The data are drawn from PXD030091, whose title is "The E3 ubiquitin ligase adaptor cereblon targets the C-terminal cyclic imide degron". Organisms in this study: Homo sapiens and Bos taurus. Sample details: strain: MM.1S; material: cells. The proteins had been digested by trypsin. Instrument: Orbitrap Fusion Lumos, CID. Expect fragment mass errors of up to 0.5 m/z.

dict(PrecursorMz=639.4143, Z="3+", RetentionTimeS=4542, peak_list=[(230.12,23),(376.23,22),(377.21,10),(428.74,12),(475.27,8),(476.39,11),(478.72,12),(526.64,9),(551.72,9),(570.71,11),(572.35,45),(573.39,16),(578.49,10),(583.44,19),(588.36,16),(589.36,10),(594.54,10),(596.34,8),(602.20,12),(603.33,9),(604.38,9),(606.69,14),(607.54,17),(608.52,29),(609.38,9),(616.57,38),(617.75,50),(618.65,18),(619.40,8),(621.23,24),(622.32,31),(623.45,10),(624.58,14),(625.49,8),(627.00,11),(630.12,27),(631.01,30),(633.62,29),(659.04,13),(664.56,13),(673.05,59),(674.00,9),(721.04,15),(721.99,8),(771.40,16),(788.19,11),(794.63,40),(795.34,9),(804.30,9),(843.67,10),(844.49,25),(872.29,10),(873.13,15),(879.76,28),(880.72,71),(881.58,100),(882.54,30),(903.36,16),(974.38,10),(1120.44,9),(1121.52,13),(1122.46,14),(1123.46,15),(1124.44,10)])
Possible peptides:
* (+229.16)-VFLNGNK(+229.16)LPVK(+229.16): very strong, 99%
Chemical formula: C82[13C]12H157N18[15N]3O20; Precursor error: -0.9 ppm; Backbone bonds with an ion: 6 of 10; Species: Homo sapiens; Measured neutral mass: 1915.221 Da
Matched peaks:
376.23 y1
475.27 y2
476.39 b2
572.35 y3
573.39 y3 iso1
607.54 y7++ or b7-H2O++
616.57 b7++
633.62 prec-H2O+++
673.05 b8++
721.04 y9++
794.63 y10++